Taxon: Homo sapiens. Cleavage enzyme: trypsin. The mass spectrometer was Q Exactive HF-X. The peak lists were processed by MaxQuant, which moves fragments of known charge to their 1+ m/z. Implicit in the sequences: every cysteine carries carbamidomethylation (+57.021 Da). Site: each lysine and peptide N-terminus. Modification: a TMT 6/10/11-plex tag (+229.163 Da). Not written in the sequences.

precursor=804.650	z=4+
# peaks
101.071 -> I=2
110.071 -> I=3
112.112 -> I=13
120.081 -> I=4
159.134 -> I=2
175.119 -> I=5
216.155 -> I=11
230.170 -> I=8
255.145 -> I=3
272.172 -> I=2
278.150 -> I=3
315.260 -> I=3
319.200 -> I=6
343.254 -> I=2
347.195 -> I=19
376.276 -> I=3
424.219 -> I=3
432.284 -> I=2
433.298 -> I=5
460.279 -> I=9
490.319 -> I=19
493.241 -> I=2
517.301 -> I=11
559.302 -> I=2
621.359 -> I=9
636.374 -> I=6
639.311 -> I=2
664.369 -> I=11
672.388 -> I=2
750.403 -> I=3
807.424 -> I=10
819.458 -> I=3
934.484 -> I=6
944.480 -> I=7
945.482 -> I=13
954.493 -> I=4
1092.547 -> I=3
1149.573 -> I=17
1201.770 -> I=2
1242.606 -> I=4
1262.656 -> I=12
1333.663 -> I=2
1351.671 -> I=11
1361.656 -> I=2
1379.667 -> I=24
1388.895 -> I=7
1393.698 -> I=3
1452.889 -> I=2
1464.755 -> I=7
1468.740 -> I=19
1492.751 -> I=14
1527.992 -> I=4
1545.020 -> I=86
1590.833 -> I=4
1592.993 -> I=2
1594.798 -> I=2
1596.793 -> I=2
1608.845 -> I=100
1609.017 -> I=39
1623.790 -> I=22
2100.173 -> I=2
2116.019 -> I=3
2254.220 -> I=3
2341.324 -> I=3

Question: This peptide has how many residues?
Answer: Length: 26 residues.

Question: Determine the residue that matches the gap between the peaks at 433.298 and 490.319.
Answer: Observed 57.021, residue mass 57.021, matched to glycine (G).

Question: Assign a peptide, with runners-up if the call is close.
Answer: SNQLFN[+0.9840]GHGGHIMPPTQSQFGEMGGK, probability 99%

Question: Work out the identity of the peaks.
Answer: b11 1379.667 | b13 1623.790 | y3 490.319 | b12 1492.751 | a11 1351.671 | y6 807.424 | y4 621.359 | cleaved tag 230.170 | a12 1464.755 | b6 934.484 | y2 433.298 | y7 954.493 | immonium F 120.081 | b10 1242.606 | y1 376.276 | b5 819.458 | internal PPTQ 424.219 | immonium H 110.071 | y5 750.403 | b18-18 2116.019 | internal PPTQSQ 639.311 | immonium Q 101.071 | b11-18 1361.656 | b3 559.302 | b4 672.388

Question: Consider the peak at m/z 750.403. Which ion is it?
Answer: That peak, m/z 750.403, is y5: the last 5 residues (EMGGK), charge 1+.

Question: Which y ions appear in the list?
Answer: y1, y2, y3, y4, y5, y6 and y7.